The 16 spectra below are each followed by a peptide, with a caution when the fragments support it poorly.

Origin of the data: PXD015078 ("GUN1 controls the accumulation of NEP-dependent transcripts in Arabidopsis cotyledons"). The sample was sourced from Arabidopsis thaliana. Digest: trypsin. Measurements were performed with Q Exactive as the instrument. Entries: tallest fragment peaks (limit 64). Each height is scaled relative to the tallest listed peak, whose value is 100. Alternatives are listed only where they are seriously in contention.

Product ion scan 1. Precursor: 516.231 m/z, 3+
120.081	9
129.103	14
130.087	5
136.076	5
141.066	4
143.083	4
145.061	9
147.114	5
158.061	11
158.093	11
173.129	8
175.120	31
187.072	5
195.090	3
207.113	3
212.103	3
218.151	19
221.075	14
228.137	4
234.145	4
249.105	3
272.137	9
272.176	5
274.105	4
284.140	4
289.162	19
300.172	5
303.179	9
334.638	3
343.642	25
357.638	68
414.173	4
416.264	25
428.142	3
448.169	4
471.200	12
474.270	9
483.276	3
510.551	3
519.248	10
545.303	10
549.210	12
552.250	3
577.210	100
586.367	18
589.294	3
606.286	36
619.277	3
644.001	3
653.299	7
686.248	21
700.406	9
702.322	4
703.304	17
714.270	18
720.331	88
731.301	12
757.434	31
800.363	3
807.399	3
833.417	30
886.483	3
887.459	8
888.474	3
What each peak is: 120.081 (immonium F); 158.093 (y1-NH3); 175.120 (y1); 228.137 (internal-IN); 272.137 (y2-NH3); 289.162 (y2); 357.638 (b6^2+); 414.173 (b7^2+); 448.169 (b4-H2O); 471.200 (b8^2+); 510.551 (precursor-NH3^3+); 519.248 (y4); 577.210 (b5); 606.286 (y5); 702.322 (y6-H2O); 703.304 (y6-NH3); 714.270 (b6); 720.331 (y6); 833.417 (y7)
Proposed sequence: M(+15.99)FNGE(-18.01)HINSTENR
Conf.: 0.75
Other candidates: anything else 0.25
Neutral mass: 1545.671 Da

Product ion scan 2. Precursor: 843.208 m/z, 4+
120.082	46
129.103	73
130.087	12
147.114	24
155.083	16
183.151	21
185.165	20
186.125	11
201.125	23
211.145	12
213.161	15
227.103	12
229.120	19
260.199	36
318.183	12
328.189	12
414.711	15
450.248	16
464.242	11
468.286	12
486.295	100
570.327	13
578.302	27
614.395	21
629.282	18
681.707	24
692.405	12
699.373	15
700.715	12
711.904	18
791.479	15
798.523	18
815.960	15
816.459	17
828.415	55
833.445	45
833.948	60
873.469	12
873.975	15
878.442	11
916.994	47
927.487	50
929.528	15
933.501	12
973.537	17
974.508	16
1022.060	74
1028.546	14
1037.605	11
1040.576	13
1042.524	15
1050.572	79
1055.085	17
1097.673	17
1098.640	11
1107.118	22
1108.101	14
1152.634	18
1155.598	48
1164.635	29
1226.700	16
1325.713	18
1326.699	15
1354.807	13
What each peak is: 120.082 (immonium F); 129.103 (y1-H2O); 130.087 (y1-NH3); 147.114 (y1); 155.083 (internal-GP); 183.151 (internal-PL-CO); 185.165 (internal-VL-CO); 186.125 (internal-GK); 201.125 (internal-LS); 211.145 (internal-PL); 213.161 (internal-VL); 227.103 (internal-PE); 229.120 (internal-VE); 260.199 (y2); 328.189 (internal-VLD); 414.711 (b8^2+); 464.242 (b9^2+); 468.286 (y4-H2O); 486.295 (y4); 570.327 (b6); 578.302 (b11^2+); 614.395 (y5); 681.707 (y18^3+); 699.373 (b7); 700.715 (y19^3+); 798.523 (y7); 815.960 (y14^2+); 816.459 (y14^2+ M+1); 828.415 (b8); 873.469 (y15^2+); 873.975 (y15^2+ M+1); 916.994 (y16^2+); 927.487 (b9); 933.501 (y25^3+); 973.537 (y17^2+); 1022.060 (y18^2+); 1040.576 (b10); 1050.572 (y19^2+); 1097.673 (y10); 1107.118 (y20^2+); 1155.598 (b11); 1164.635 (y21^2+); 1226.700 (y11); 1325.713 (b13); 1326.699 (y24-NH3^2+); 1354.807 (y12)
Proposed sequence: LGKN(+0.98)GVEEVLDLGPLSDFEKEGLEALKPELK isolated at M+2
Conf.: 0.90
Formula: C151H247N35O51
Explained intensity: 78%
Neutral mass: 3368.803 Da (M+2 peak)
Order not shown by the fragments: L1-V6, F18-E19, G22-E24, A25-L26, P28-E29

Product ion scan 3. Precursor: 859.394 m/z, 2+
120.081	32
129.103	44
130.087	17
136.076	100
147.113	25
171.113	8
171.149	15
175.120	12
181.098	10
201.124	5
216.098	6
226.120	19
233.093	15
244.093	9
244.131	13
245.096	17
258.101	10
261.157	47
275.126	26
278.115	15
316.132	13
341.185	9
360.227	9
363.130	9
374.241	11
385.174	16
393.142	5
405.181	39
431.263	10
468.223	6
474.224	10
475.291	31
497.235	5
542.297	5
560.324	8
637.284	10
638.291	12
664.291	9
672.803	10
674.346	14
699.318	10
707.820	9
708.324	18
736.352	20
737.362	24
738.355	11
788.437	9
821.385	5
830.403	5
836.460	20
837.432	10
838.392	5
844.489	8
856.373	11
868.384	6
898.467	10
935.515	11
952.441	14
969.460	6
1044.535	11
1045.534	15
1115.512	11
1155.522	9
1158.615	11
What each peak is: 120.081 (immonium F); 129.103 (y1-H2O); 130.087 (y1-NH3); 136.076 (immonium Y); 147.113 (y1); 244.131 (y2-NH3); 261.157 (y2); 278.115 (b2); 374.241 (y3); 393.142 (b3); 475.291 (y4); 836.460 (y7); 935.515 (y8)
Proposed sequence: YNDENM(+15.99)VS(+27.99)FVTLNK
Conf.: 0.85
Other candidates: anything else 0.15
Formula: C74H112N18O27S
Explained intensity: 39%
Neutral mass: 1716.773 Da
Order not shown by the fragments: Y1-N2, E4-M6, S8-V10

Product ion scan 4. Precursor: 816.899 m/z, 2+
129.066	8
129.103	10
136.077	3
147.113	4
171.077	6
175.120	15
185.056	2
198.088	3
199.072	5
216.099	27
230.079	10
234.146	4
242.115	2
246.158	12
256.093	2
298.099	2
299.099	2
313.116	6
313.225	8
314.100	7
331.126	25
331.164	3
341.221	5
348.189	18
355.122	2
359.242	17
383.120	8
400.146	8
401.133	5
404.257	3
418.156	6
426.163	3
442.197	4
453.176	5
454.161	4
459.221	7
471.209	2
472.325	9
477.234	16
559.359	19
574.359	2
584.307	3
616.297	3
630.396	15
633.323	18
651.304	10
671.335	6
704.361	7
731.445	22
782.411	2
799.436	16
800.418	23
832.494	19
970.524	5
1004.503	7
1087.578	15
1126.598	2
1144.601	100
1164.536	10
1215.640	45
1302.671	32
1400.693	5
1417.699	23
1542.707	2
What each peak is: 129.066 (internal-AG); 175.120 (y1); 198.088 (b2-H2O); 199.072 (b2-NH3); 216.099 (b2); 230.079 (internal-ND); 246.158 (y2); 256.093 (internal-D(-18.01)GT); 313.116 (b3-H2O); 314.100 (b3-NH3); 331.126 (b3); 359.242 (y3); 400.146 (b4-H2O); 401.133 (b4-NH3); 418.156 (b4); 472.325 (y4); 559.359 (y5); 630.396 (y6); 731.445 (y7); 832.494 (y8); 1087.578 (y11); 1126.598 (y12-H2O); 1144.601 (y12); 1215.640 (y13); 1302.671 (y14); 1417.699 (y15)
Proposed sequence: TNDSAGD(-18.01)GTTTASILAR
Conf.: 0.50
Other candidates: TNDSAGDGT(-18.01)TTASILAR 0.35
Too few site-determining ions to place the modification firmly.
Neutral mass: 1631.783 Da

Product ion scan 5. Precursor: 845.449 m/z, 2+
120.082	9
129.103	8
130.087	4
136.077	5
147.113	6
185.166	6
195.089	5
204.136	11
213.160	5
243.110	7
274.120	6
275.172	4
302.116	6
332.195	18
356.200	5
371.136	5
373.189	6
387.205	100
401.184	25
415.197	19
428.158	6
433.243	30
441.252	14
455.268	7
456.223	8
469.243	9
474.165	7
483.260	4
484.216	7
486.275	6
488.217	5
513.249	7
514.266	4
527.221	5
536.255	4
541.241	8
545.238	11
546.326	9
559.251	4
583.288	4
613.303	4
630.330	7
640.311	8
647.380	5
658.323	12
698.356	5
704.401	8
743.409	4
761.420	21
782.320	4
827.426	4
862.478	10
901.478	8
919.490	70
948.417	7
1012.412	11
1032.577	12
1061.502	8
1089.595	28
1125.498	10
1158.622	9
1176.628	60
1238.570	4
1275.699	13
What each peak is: 120.082 (immonium F); 129.103 (y1-H2O); 130.087 (y1-NH3); 147.113 (y1); 204.136 (y2); 275.172 (y3); 302.116 (internal-D(-18.01)GF); 332.195 (y4); 387.205 (a4); 401.184 (internal-D(-18.01)GFV); 415.197 (b4); 433.243 (y5); 486.275 (a5); 514.266 (b5); 546.326 (y6); 583.288 (b6-H2O); 630.330 (a7); 640.311 (b7-H2O); 647.380 (y7); 658.323 (b7); 704.401 (y8); 743.409 (y9-H2O); 761.420 (y9); 862.478 (y10); 901.478 (y11-H2O); 919.490 (y11); 1032.577 (y12); 1089.595 (y13); 1158.622 (y14-H2O); 1176.628 (y14); 1275.699 (y15)
Proposed sequence: ID(-18.01)GFVSGIGTGGTITGAGK
Conf.: 0.85
Other candidates: anything else 0.15
Formula: C74H120N20O25
Explained intensity: 72%
Neutral mass: 1688.883 Da
Order not shown by the fragments: I1-F4

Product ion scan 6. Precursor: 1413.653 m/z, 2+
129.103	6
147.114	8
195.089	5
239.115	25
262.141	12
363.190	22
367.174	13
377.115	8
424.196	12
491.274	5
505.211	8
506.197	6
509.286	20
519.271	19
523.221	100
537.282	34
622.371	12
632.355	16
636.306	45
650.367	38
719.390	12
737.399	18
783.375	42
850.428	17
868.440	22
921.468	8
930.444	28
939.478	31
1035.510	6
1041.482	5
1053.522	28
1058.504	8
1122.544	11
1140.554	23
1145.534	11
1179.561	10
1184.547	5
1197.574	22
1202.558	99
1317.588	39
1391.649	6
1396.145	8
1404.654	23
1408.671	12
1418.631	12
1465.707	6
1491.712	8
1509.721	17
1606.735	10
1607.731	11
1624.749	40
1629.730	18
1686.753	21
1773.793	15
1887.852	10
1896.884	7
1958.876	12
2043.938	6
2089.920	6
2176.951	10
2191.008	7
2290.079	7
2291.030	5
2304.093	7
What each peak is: 129.103 (y1-H2O); 147.114 (y1); 239.115 (b2); 262.141 (y2); 363.190 (y3); 367.174 (b4); 377.115 (internal-C(+57.02)TD); 424.196 (b5); 505.211 (y4-H2O); 506.197 (y4-NH3); 509.286 (a6); 519.271 (b6-H2O); 523.221 (y4); 537.282 (b6); 622.371 (a7); 632.355 (b7-H2O); 636.306 (y5); 650.367 (b7); 719.390 (b8-H2O); 737.399 (b8); 783.375 (y6); 850.428 (b9-H2O); 868.440 (b9); 921.468 (b10-H2O); 930.444 (y7); 939.478 (b10); 1035.510 (b11-H2O); 1041.482 (y8-NH3); 1053.522 (b11); 1058.504 (y8); 1122.544 (b12-H2O); 1140.554 (b12); 1145.534 (y9); 1179.561 (b13-H2O); 1184.547 (y10-H2O); 1197.574 (b13); 1202.558 (y10); 1317.588 (y11); 1391.649 (b15-NH3); 1404.654 (precursor-H2O^2+); 1408.671 (b15); 1418.631 (y12); 1491.712 (b16-H2O); 1509.721 (b16); 1606.735 (b17-H2O); 1607.731 (b17-NH3); 1624.749 (b17); 1629.730 (y14); 1686.753 (y15); 1773.793 (y16); 1958.876 (y18); 2043.938 (b21); 2089.920 (y19); 2176.951 (y20); 2191.008 (b22); 2304.093 (b23)
Proposed sequence: HTGAGILSMANSGPNTN(+0.98)GSQFFIC(+57.02)TDK
Conf.: 0.99
Formula: C119H184N34O42S2
Explained intensity: 95%
Protein's organism: Arabidopsis thaliana
Neutral mass: 2825.291 Da
Order not shown by the fragments: H1-T2, G3-A4, P14-N15

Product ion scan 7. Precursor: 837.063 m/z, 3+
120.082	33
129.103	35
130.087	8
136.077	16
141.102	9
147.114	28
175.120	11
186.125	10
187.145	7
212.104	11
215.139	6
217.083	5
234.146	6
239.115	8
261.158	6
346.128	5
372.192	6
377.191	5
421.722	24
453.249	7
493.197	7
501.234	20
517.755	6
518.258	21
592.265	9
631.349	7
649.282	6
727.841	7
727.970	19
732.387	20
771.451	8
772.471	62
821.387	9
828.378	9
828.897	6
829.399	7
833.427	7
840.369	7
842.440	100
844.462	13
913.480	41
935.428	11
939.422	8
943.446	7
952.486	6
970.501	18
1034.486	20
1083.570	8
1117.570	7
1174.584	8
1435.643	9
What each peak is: 120.082 (immonium F); 129.103 (y1-H2O); 130.087 (y1-NH3); 136.077 (immonium Y); 147.114 (y1); 212.104 (internal-PN); 261.158 (y2); 372.192 (y3-H2O); 421.722 (y7^2+); 453.249 (internal-PNIQ); 501.234 (y4-NH3); 517.755 (b9^2+); 518.258 (y4); 631.349 (y5); 649.282 (b5); 821.387 (b7); 842.440 (y7); 913.480 (y8); 935.428 (b8); 1034.486 (b9); 1117.570 (y10); 1174.584 (y11)
Proposed sequence: K(+57.02)YGQDATNVGDEGGFAPNIQENK
Conf.: 0.45
Other candidates: (+57.02)-KYGQDATNVGDEGGFAPNIQENK 0.20; KYGQD(+57.02)ATNVGDEGGFAPNIQENK 0.10; anything else 0.25
Too few site-determining ions to place the modification firmly.
Neutral mass: 2508.167 Da

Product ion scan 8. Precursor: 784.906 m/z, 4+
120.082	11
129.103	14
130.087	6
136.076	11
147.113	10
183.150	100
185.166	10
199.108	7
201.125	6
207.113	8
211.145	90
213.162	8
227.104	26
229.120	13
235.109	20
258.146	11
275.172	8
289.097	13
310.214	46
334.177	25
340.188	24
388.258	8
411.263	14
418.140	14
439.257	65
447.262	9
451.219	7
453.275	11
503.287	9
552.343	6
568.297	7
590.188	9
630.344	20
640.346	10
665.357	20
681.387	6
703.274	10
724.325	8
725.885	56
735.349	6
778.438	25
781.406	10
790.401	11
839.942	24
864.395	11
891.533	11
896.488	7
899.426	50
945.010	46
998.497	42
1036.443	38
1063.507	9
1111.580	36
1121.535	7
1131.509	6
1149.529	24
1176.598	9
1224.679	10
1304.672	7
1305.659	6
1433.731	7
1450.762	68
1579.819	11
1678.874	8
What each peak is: 129.103 (y1-H2O); 130.087 (y1-NH3); 136.076 (immonium Y); 147.113 (y1); 183.150 (internal-PI-CO); 185.166 (internal-VI-CO); 199.108 (internal-EP-CO); 201.125 (internal-VE-CO); 207.113 (a2); 211.145 (internal-PI); 213.162 (internal-VI); 227.104 (internal-EP); 229.120 (internal-VE); 235.109 (b2); 258.146 (y2-NH3); 275.172 (y2); 289.097 (internal-C(+57.02)Q); 310.214 (internal-LVP); 334.177 (b3); 340.188 (internal-PEI); 388.258 (y3); 418.140 (internal-C(+57.02)QE); 439.257 (internal-PIVE); 447.262 (b4); 453.275 (internal-PEIL); 503.287 (y4); 552.343 (internal-PEILV); 630.344 (y17^3+); 640.346 (y5); 665.357 (internal-PIVEPE); 725.885 (y13^2+); 735.349 (b6); 781.406 (y14-H2O^2+); 790.401 (y14^2+); 839.942 (y15^2+); 864.395 (b7); 896.488 (y16^2+); 899.426 (y8); 945.010 (y17^2+); 998.497 (y9); 1036.443 (b9); 1111.580 (y10); 1121.535 (a10); 1131.509 (b10-H2O); 1149.529 (b10); 1224.679 (y11); 1433.731 (y13-NH3); 1450.762 (y13); 1579.819 (y14); 1678.874 (y15)
Proposed sequence: YAVIC(+57.02)QEN(+0.98)GLVPIVEPEILVDGSHDIQK
Conf.: 0.95
Formula: C139H222N34O46S
Explained intensity: 89%
Neutral mass: 3135.595 Da
Order not shown by the fragments: Y1-A2, C5-Q6, N8-G9, P16-E17, D21-S23

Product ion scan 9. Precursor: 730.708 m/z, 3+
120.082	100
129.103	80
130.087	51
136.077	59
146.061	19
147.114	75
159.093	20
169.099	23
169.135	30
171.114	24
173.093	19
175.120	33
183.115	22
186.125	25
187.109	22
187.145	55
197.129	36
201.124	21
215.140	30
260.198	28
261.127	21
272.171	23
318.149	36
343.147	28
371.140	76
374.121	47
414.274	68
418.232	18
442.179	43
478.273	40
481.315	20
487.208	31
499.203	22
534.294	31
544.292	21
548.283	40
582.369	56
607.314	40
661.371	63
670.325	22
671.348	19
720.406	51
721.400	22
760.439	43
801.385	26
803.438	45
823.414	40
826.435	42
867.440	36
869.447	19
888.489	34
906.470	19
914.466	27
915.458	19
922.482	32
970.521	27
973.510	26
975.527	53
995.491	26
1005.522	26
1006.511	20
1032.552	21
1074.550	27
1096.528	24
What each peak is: 129.103 (y1-H2O); 130.087 (y1-NH3); 147.114 (y1); 260.198 (y2); 343.147 (a3); 371.140 (b3); 442.179 (b4); 478.273 (y4); 499.203 (b5); 607.314 (y5); 720.406 (y6); 803.438 (y7-CH4SO); 823.414 (b8); 867.440 (y7); 922.482 (b9); 995.491 (y8); 1005.522 (b10-H2O); 1006.511 (b10-NH3); 1096.528 (y9)
Proposed sequence: C(+57.02)N(-17.03)LAGKPVVTATQM(+15.99)LESMIK
Conf.: 0.75
Other candidates: anything else 0.25
Neutral mass: 2189.102 Da

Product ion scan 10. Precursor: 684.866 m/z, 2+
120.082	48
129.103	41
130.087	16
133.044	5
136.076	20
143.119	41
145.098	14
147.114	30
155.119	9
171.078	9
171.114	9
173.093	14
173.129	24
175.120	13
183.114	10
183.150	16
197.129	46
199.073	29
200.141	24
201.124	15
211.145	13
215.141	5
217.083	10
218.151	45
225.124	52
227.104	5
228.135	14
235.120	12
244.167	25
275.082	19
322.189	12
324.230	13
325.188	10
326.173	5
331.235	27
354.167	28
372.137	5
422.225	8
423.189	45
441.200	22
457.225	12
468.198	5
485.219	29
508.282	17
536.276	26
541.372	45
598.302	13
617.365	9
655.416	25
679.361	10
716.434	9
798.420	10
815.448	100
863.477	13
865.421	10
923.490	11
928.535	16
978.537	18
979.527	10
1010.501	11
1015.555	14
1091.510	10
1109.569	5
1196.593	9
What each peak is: 129.103 (y1-H2O); 130.087 (y1-NH3); 133.044 (immonium C(cam)); 147.114 (y1); 183.150 (internal-PI-CO); 197.129 (a2); 199.073 (internal-ES-H2O); 200.141 (y2-H2O); 201.124 (y2-NH3); 211.145 (internal-PI); 217.083 (internal-ES); 218.151 (y2); 225.124 (b2); 275.082 (internal-C(+57.02)N); 324.230 (internal-PII); 325.188 (internal-NPI); 326.173 (a3); 331.235 (y3); 354.167 (b3); 372.137 (internal-C(+57.02)NP); 423.189 (b4-H2O); 441.200 (b4); 485.219 (internal-IC(+57.02)NP); 508.282 (y9^2+); 536.276 (b5-H2O); 541.372 (y5); 655.416 (y6); 798.420 (y7-NH3); 815.448 (y7); 928.535 (y8); 1015.555 (y9)
Proposed sequence: (-18.01)-ELESIC(+57.02)NPIIAK
Conf.: 0.75
Other candidates: anything else 0.25
Neutral mass: 1367.717 Da

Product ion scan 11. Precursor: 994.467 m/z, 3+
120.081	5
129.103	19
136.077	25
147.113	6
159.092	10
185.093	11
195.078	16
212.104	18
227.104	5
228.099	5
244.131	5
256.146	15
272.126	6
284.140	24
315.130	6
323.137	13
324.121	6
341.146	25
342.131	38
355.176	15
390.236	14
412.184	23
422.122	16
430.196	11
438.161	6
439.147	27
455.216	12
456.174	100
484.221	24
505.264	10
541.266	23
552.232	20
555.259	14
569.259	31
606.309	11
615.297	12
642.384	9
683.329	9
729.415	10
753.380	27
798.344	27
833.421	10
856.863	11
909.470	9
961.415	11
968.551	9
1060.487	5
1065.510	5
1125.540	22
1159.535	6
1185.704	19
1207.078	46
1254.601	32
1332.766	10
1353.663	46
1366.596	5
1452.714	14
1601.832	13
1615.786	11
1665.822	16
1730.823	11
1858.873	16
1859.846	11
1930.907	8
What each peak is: 120.081 (immonium F); 129.103 (y1-H2O); 136.077 (immonium Y); 147.113 (y1); 159.092 (immonium W); 195.078 (b2-NH3); 212.104 (b2); 227.104 (internal-PE); 244.131 (y2-H2O); 256.146 (internal-PW-CO); 272.126 (internal-AEA); 284.140 (internal-PW); 315.130 (internal-AGAD); 323.137 (b3-H2O); 324.121 (b3-NH3); 341.146 (b3); 342.131 (internal-PED); 355.176 (internal-PWA); 390.236 (y3); 438.161 (b4-H2O); 439.147 (b4-NH3); 455.216 (internal-PEDI); 456.174 (b4); 484.221 (internal-PWAE); 505.264 (y4); 541.266 (a5); 552.232 (b5-NH3); 555.259 (internal-PWAEA); 569.259 (b5); 606.309 (y5); 753.380 (y6); 909.470 (y8); 1065.510 (y20^2+); 1125.540 (y10); 1207.078 (y22^2+); 1254.601 (y11); 1353.663 (y12); 1366.596 (b13); 1452.714 (y13); 1615.786 (y14); 1730.823 (y15); 1858.873 (y17)
Proposed sequence: NPEDIPWAEAGADYVVES(+27.99)TGVFTDKDK
Conf.: 0.70
Other candidates: NPEDIPWAEAGADYVVEST(+27.99)GVFTDKDK 0.20
Too few site-determining ions to place the modification firmly.
Neutral mass: 2980.379 Da

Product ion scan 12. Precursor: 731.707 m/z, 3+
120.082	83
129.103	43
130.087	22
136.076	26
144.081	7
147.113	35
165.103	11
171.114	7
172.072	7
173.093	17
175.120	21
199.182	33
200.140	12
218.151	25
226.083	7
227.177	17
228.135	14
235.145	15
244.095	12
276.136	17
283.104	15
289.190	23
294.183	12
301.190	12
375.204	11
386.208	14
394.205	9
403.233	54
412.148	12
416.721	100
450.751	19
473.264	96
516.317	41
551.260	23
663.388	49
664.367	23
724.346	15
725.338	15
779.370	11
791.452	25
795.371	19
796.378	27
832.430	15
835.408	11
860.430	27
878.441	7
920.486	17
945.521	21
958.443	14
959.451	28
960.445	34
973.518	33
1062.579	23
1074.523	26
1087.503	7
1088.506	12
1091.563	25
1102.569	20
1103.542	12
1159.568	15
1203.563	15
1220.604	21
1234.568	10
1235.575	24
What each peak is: -
Proposed sequence: unknown
Neutral mass: 2192.099 Da

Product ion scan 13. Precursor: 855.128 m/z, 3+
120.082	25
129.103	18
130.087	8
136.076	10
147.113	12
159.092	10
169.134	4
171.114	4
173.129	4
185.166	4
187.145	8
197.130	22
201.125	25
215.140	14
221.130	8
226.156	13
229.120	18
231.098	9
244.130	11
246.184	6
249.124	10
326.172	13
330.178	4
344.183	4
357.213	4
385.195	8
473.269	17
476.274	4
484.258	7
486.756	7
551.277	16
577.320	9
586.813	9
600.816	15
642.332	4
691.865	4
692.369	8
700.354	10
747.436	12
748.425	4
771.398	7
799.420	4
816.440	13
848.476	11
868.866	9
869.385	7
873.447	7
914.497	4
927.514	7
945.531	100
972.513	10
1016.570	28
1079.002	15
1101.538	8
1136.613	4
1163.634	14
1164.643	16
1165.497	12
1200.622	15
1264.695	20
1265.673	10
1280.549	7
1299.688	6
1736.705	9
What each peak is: 120.082 (immonium F); 129.103 (y1-H2O); 130.087 (y1-NH3); 147.113 (y1); 171.114 (internal-GL); 187.145 (internal-LT-CO); 197.130 (internal-LT-H2O); 201.125 (a2); 215.140 (internal-LT); 221.130 (internal-TF-CO); 229.120 (b2); 231.098 (internal-ET); 246.184 (y2); 249.124 (internal-TF); 357.213 (y3-H2O); 385.195 (internal-PGMV); 473.269 (y9^2+); 476.274 (y4); 484.258 (internal-PGMVV); 551.277 (b10^2+); 577.320 (y5); 600.816 (b11^2+); 691.865 (b13-H2O^2+); 692.369 (b13-NH3^2+); 747.436 (y7); 799.420 (b7-NH3); 816.440 (b7); 848.476 (y8); 927.514 (y9-H2O); 945.531 (y9); 1016.570 (y10); 1101.538 (b10); 1163.634 (y11); 1164.643 (y11 M+1); 1200.622 (b11); 1264.695 (y12); 1299.688 (b12)
Proposed sequence: VETGMIK(+57.02)PGMVVTFAPTGLTTEVK
Conf.: 0.55
Other candidates: VETGM(+57.02)IKPGMVVTFAPTGLTTEVK 0.15; anything else 0.30
Too few site-determining ions to place the modification firmly.
Neutral mass: 2562.362 Da

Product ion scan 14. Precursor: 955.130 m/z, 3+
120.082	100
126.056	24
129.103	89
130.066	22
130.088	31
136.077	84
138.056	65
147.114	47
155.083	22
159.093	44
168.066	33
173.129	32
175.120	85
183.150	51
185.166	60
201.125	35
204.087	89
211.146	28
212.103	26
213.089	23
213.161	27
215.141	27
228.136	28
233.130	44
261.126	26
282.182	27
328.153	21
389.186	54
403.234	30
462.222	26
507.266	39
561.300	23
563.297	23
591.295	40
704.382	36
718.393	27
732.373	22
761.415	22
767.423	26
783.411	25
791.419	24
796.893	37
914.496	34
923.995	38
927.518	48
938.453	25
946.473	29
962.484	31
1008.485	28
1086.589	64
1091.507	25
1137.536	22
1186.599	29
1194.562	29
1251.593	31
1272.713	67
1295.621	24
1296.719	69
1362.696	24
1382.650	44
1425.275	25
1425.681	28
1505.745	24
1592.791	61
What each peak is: 120.082 (immonium F); 129.103 (y1-H2O); 130.088 (y1-NH3); 147.114 (y1); 507.266 (y4); 563.297 (a6); 591.295 (b6); 704.382 (b7); 767.423 (y6); 791.419 (b8); 914.496 (y7); 938.453 (b9); 1186.599 (y10); 1194.562 (b12); 1251.593 (b13)
Proposed sequence: (+27.99)-HTGPGILSM(+15.99)ANAGPNTNGSQFFIC(+57.02)TVK
Conf.: 0.25
Other candidates: HT(+27.99)GPGILSM(+15.99)ANAGPNTNGSQFFIC(+57.02)TVK 0.10; anything else 0.65
Too few site-determining ions to place the modification firmly.
Neutral mass: 2862.368 Da

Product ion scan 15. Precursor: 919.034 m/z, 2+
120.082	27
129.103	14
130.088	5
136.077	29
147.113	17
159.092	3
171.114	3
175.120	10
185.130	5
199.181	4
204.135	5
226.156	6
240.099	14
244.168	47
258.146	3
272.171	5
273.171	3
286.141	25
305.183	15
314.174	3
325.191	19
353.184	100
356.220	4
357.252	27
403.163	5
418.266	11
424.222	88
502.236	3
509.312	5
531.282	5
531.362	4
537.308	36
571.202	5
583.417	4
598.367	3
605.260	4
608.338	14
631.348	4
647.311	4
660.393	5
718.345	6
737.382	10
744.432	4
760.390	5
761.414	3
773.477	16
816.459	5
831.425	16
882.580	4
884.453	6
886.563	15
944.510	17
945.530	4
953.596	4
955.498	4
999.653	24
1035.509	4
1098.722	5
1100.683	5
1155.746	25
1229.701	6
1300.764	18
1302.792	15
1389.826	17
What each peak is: 120.082 (immonium F); 129.103 (y1-H2O); 130.088 (y1-NH3); 147.113 (y1); 185.130 (internal-LA); 226.156 (y2-H2O); 240.099 (b2); 244.168 (y2); 314.174 (internal-IAE); 325.191 (a3); 353.184 (b3); 357.252 (y3); 424.222 (b4); 509.312 (a5); 537.308 (b5); 583.417 (y5); 608.338 (b6); 737.382 (b7); 882.580 (y8); 884.453 (b8); 953.596 (y9); 955.498 (b9); 1100.683 (y10); 1229.701 (y11); 1300.764 (y12)
Proposed sequence: (-18.01)-EQLAIAEFADALLIIPK
Conf.: 0.75
Other candidates: anything else 0.25
Neutral mass: 1836.053 Da

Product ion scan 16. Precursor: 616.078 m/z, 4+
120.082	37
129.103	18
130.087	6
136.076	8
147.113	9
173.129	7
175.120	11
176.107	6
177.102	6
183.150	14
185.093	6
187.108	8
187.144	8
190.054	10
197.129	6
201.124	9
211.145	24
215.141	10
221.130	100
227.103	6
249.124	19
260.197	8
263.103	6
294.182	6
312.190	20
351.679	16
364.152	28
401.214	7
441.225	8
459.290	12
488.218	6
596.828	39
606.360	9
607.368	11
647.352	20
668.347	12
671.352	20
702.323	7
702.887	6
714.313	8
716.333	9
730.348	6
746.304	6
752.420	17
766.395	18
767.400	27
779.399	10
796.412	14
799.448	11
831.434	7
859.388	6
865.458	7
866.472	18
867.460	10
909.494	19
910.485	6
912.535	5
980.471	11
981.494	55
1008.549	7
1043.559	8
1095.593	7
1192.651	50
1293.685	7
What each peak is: 175.120 (y1); 441.225 (y3); 488.218 (b4); 596.828 (y10^2+); 647.352 (y11^2+); 668.347 (y5); 730.348 (b6); 752.420 (y13^2+); 796.412 (y6); 866.472 (y15^2+); 909.494 (y7); 1008.549 (y8); 1095.593 (y9); 1192.651 (y10); 1293.685 (y11)
Proposed sequence: M(+15.99)KE(-18.01)TEIVEPLTPSVLQNLEHR
Conf.: 0.35
Other candidates: M(+15.99)KET(-18.01)EIVEPLTPSVLQNLEHR 0.30; M(+15.99)KETE(-18.01)IVEPLTPSVLQNLEHR 0.25; anything else 0.10
Too few site-determining ions to place the modification firmly.
Neutral mass: 2460.283 Da